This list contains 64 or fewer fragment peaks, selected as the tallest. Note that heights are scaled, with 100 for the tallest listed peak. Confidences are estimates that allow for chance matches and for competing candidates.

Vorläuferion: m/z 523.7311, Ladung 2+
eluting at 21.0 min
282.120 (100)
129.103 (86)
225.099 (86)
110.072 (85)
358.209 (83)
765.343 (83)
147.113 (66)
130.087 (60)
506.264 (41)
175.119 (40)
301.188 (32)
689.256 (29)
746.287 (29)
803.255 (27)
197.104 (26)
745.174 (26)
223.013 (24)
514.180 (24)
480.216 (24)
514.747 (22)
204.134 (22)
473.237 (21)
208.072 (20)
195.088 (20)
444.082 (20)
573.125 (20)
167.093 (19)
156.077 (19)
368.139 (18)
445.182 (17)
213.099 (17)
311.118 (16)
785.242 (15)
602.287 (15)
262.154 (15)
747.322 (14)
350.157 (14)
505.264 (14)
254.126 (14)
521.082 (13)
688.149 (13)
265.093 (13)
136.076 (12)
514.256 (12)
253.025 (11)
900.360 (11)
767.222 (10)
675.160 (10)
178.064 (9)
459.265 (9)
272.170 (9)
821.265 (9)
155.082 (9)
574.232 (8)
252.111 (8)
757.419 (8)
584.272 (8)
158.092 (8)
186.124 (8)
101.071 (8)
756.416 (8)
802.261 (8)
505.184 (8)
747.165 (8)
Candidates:
  SH(+57.02)YEDGPGK [70%]
Fragment annotation:
mz,ion
110.072,immonium H
129.103,y1-H2O
130.087,y1-NH3
136.076,immonium Y
147.113,y1
155.082,GP internal
186.124,y2-H2O
204.134,y2
254.126,a2
282.120,b2
301.188,y3
358.209,y4
445.182,b3
473.237,y5
480.216,y8^2+
574.232,b4
584.272,y6-H2O
689.256,b5
765.343,y7

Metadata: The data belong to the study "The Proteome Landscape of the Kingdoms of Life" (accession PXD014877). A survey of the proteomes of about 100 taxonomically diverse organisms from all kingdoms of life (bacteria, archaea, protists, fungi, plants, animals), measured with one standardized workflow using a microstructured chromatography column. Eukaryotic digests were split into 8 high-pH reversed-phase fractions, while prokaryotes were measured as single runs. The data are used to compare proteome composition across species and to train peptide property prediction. Sample conditions: organism: Gallus gallus; fraction: high-pH fraction 7. Proteins were proteolysed with trypsin. Setup: Q Exactive, HCD.